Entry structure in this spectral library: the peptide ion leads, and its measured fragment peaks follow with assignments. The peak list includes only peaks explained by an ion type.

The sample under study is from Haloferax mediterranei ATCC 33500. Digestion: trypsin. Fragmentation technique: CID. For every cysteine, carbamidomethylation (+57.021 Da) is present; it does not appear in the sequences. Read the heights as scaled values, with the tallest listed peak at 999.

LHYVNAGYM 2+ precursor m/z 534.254
104.052	353	imm. M
110.072	124	imm. H
136.075	999	imm. Y
150.057	847	y(1)
251.150	71	b(2)
313.119	310	y(2)
513.284	99	b(4)
599.324	68	a(5)
627.330	126	b(5)
698.361	145	b(6)
727.383	49	a(7)
755.377	559	b(7)
918.440	251	b(8)
Confidence: confident

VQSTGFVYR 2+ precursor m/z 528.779
72.079	999	imm. V
84.043	77	imm. Q-NH3
200.139	64	a(2)
211.107	220	b(2)-NH3
228.133	939	b(2)
315.168	101	b(3)
338.176	89	y(2)
398.201	32	b(4)-H2O
420.227	35	y(3)-NH3
437.246	40	y(3)
455.221	81	b(5)-H2O
470.237	133	y(8)-H2O 2+
479.246	118	y(8) 2+
519.774	323	p-H2O 2+
641.331	54	y(5)
724.373	51	y(6)-H2O
742.380	86	y(6)
811.405	41	y(7)-H2O
829.416	904	y(7)
957.456	76	y(8)
Confidence: confident